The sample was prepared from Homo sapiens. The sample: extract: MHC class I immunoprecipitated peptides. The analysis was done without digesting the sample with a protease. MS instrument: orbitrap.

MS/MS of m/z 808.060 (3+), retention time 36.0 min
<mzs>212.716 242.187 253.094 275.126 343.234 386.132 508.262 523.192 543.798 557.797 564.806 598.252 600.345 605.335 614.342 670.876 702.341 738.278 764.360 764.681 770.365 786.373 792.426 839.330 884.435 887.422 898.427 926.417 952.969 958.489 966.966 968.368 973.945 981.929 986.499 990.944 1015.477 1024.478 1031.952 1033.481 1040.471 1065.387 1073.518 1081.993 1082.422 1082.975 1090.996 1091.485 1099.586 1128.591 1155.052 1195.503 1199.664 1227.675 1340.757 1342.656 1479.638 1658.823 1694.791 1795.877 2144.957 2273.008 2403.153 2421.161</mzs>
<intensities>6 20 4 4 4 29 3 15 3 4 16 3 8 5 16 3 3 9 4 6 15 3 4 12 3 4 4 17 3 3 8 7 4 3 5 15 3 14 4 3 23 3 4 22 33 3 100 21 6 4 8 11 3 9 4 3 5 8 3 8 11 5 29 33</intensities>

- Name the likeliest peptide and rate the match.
  IKTVETRDGQVINETSQHHDD
Probability: 99%

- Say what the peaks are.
  y3 (386.132), y4 (523.192), y6 (738.278), y7 (839.330), y8 (968.368), y9 (1082.422), y10 (1195.503), y10(2+) (598.252), y13 (1479.638), y16(2+) (926.417), y17(2+) (990.944), y18(2+) (1040.471), y19(2+) (1090.996), y20(2+) (1155.052), y20(3+) (770.365), b2 (242.187), b3 (343.234), b10 (1128.591), b10(2+) (564.806), b11 (1227.675), b11(2+) (614.342), b12 (1340.757), b12(2+) (670.876), b14(2+) (792.426), y4-H2O(2+) (253.094), y9-NH3 (1065.387), y17-H2O(2+) (981.929), y18-NH3(2+) (1031.952), y19-H2O(2+) (1081.993), b11-H2O(2+) (605.335), internal-HH (275.126)